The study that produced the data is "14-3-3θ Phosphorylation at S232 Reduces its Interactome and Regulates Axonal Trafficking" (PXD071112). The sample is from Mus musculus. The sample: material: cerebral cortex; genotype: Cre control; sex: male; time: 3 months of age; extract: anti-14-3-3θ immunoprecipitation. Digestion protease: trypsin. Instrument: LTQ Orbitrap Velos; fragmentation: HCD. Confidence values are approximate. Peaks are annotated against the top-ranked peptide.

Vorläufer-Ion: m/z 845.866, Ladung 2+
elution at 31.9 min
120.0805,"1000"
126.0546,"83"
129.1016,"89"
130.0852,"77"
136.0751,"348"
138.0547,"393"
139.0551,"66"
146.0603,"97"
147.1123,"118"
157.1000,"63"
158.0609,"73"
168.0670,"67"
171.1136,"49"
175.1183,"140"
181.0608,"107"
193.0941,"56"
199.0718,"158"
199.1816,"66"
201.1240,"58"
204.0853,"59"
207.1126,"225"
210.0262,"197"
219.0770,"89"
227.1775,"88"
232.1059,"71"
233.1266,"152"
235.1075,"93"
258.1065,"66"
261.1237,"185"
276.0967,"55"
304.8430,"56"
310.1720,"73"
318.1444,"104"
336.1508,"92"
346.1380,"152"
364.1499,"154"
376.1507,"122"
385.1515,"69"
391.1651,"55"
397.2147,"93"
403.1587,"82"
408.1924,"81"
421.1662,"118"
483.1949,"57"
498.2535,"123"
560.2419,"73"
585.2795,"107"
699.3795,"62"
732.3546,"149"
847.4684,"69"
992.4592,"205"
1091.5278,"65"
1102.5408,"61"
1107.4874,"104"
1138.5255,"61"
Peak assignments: y1 (147.11), y2 (310.17), y3 (397.21), y4 (498.25), y5 (585.28), y6 (732.35), y8 (992.46), y9 (1107.49), b3 (364.15), b4 (421.17), y1-18 (129.10), y1-17 (130.09), b2-18 (199.07), b3-18 (346.14), b4-18 (403.16), a3 (336.15), int SF-28 (207.11), int PY-28 (233.13), int SF (235.11), int PY (261.12), imm F (120.08), imm Y (136.08)
Peptide matches:
1) [+42.0106]-SSFGYDPYFSTSYK (secure)
Calculated monoisotopic mass: 1689.7199 Da
Matched intensity: 58%
Backbone bonds with an ion: 10 of 13
Protein match: Neurofilament light polypeptide (Nefl, P08551)
Taxon: Mus musculus
Observed mass: 1689.717 Da